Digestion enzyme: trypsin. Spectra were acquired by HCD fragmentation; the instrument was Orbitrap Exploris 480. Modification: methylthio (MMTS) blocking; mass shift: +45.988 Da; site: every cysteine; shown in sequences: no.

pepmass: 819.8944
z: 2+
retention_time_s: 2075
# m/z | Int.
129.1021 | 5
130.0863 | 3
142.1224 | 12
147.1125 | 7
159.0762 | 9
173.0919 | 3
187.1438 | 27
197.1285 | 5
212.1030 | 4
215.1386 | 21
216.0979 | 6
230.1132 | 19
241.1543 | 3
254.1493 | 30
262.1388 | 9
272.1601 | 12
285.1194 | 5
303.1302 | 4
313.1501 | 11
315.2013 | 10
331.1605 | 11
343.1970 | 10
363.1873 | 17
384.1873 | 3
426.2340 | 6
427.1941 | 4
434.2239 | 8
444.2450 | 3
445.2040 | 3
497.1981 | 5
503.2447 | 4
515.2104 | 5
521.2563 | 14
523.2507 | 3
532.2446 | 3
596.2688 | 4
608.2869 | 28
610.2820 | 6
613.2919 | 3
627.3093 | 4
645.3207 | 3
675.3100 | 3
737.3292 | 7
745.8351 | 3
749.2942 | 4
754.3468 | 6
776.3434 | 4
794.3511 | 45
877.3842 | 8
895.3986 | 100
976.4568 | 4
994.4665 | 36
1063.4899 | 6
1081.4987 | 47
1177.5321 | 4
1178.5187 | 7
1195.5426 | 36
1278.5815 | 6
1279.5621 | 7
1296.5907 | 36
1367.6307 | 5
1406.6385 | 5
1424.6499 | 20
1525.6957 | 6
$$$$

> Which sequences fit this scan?
ITGATNSVTGESSATDK (99%)

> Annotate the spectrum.
* 895.3986 = y9
* 1081.4987 = y11
* 794.3511 = y8
* 1296.5907 = y13
* 994.4665 = y10
* 1195.5426 = y12
* 254.1493 = b3-H2O
* 608.2869 = y6
* 187.1438 = a2
* 215.1386 = b2
* 1424.6499 = y15
* 230.1132 = int. TGA
* 363.1873 = y3
* 521.2563 = y5
* 272.1601 = b3
* 331.1605 = int. TGAT
* 315.2013 = a4
* 343.1970 = b4
* 159.0762 = int. TG
* 262.1388 = y2
* 877.3842 = y9-H2O
* 434.2239 = y4
* 1279.5621 = y13-NH3
* 737.3292 = y7
* 1178.5187 = y12-NH3
* 147.1125 = y1
* 216.0979 = int. TN
* 1525.6957 = y16
* 1063.4899 = y11-H2O
* 426.2340 = b5-H2O
* 1278.5815 = y13-H2O
* 754.3468 = y16-H2O++
* 1406.6385 = y15-H2O
* 1367.6307 = y14
* 197.1285 = b2-H2O
* 129.1021 = y1-H2O
* 285.1194 = int. TNS-H2O
* 627.3093 = b7-H2O
* 303.1302 = int. TNS
* 776.3434 = y8-H2O
* 212.1030 = int. TGA-H2O
* 1177.5321 = y12-H2O
* 976.4568 = y10-H2O
* 503.2447 = y5-H2O
* 532.2446 = y11-H2O++
* 444.2450 = b5
* 130.0863 = y1-NH3
* 173.0919 = int. AT
* 675.3100 = y14-H2O++
* 645.3207 = b7

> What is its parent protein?
Cyanobacterial aminoacyl-tRNA synthetase CAAD domain-containing protein (AXG93_1200s1470, A0A176WLM6), residues 234 to 250; the same sequence is also encoded elsewhere (other genes: 1).

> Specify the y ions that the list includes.
y1, y2, y3, y4, y5, y6, y7, y8, y9, y10, y11, y12, y13, y14, y15 and y16.

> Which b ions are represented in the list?
b2, b3, b4, b5 and b7.

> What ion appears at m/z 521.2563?
The identity of the m/z 521.2563 peak is y5: the last 5 residues (SATDK), charge 1+.